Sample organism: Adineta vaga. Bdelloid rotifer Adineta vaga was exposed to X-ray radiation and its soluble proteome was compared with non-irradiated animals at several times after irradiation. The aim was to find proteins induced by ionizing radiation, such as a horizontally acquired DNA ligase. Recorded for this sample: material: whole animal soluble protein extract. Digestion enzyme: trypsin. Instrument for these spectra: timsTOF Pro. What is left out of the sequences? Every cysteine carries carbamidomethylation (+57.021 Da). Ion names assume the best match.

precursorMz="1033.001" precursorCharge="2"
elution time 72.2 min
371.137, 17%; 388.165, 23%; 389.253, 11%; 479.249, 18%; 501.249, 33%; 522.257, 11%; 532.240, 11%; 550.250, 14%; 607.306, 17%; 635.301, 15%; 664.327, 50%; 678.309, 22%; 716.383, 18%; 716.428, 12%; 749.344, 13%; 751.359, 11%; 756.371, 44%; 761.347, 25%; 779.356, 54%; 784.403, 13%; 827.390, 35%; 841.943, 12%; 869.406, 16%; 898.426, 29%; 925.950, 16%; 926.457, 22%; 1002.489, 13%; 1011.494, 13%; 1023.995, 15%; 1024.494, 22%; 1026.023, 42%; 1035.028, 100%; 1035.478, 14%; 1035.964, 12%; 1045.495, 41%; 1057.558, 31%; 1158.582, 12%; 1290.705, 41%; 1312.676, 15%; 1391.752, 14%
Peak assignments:
y5	479.249
y6 +Q	607.306
y7 +G	664.327
y8 +Y	827.390
y9 +A	898.426
y10 +F	1045.495
y11 +I	1158.582
y17^2+	869.406
y18^2+ +L	925.950
b6	635.301
b7 +N	749.344
b10-18	1002.489
parent-18^2+	1023.995
parent-17^2+	1024.494
y18^2+ iso1	926.457
Possible sequences:
- DVLSGYNGTIFAYGQTSSGK [99%]
Cleavages seen: 11 of 19 | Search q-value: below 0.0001 | Precursor neutral mass: 2063.987 Da | Order taken from the database: D1-V2, S4-Y6, G8-T9, T16-K20